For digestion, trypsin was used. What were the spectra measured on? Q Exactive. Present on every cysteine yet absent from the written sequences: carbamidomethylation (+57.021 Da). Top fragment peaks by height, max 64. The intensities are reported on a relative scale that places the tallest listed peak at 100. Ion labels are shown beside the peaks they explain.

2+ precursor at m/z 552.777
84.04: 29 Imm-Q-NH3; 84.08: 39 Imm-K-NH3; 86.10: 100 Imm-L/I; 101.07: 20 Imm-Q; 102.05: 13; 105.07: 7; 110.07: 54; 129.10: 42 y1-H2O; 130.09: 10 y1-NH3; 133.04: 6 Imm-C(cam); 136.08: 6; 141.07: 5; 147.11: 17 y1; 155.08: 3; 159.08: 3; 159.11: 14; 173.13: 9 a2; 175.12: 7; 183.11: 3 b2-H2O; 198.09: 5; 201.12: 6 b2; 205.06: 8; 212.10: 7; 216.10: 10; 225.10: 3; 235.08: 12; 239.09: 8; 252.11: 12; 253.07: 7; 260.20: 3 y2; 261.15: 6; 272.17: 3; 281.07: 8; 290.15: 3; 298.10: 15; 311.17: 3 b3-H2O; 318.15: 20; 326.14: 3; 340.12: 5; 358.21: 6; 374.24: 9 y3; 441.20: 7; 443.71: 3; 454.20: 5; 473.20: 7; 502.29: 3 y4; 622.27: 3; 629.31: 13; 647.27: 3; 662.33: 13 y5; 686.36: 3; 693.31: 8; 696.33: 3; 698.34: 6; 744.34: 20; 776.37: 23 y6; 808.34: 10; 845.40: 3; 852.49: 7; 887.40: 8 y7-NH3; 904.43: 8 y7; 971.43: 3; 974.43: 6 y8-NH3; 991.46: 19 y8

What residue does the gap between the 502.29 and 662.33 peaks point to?
Spacing 160.04 -> cysteine (C) with carbamidomethylation, residue mass 160.03.

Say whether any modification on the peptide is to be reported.
No, nothing to report.

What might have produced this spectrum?
ISQNCQNLK
Posterior probability: 99%